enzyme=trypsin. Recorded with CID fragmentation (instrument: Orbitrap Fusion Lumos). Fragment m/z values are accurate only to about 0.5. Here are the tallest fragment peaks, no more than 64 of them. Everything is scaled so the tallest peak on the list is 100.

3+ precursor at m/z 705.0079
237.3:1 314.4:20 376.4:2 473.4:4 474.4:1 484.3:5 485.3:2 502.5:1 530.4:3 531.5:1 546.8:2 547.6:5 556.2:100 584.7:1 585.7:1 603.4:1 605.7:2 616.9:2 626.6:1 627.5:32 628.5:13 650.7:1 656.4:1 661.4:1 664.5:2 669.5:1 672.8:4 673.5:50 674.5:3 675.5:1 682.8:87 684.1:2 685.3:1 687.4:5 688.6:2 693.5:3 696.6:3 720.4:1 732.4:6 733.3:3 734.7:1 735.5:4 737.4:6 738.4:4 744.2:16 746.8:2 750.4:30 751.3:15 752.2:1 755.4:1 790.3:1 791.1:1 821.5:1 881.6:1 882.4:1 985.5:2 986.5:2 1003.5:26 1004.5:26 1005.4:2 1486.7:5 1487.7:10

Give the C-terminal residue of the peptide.
K (lysine).

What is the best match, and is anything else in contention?
M(+15.99)EEESGAPGVPSGNGAPGPK(+229.16)
Assignment confidence: very high, 99%

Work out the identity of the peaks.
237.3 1 unassigned
314.4 20 y4 2+
376.4 2 y1
473.4 4 y2
474.4 1 y2 isotope
484.3 5 unassigned
485.3 2 unassigned
502.5 1 unassigned
530.4 3 y3
531.5 1 y3 isotope
546.8 2 unassigned
547.6 5 unassigned
556.2 100 y10 2+
584.7 1 unassigned
585.7 1 unassigned
603.4 1 unassigned
605.7 2 unassigned
616.9 2 unassigned
626.6 1 unassigned
627.5 32 y4
628.5 13 y4 isotope
650.7 1 unassigned
656.4 1 unassigned
661.4 1 unassigned
664.5 2 unassigned
669.5 1 unassigned
672.8 4 unassigned
673.5 50 y13-H2O 2+
674.5 3 unassigned
675.5 1 unassigned
682.8 87 y13 2+
684.1 2 unassigned
685.3 1 unassigned
687.4 5 unassigned
688.6 2 unassigned
693.5 3 unassigned
696.6 3 unassigned
720.4 1 unassigned
732.4 6 b7-H2O
733.3 3 b7-H2O isotope
734.7 1 unassigned
735.5 4 unassigned
737.4 6 unassigned
738.4 4 unassigned
744.2 16 b16 2+
746.8 2 unassigned
750.4 30 b7
751.3 15 b7 isotope
752.2 1 unassigned
755.4 1 unassigned
790.3 1 unassigned
791.1 1 unassigned
821.5 1 unassigned
881.6 1 unassigned
882.4 1 unassigned
985.5 2 unassigned
986.5 2 unassigned
1003.5 26 b10
1004.5 26 unassigned
1005.4 2 unassigned
1486.7 5 b16
1487.7 10 unassigned

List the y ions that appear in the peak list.
y1, y2, y3, y4, y10 and y13.

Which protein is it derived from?
Heterogeneous nuclear ribonucleoprotein M (HNRNPM, P52272), residues 18 to 37.

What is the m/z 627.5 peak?
m/z: 627.5 | Ion: y4 | Description: the last 4 residues (PGPK), charge 1+

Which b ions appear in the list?
b7, b10 and b16.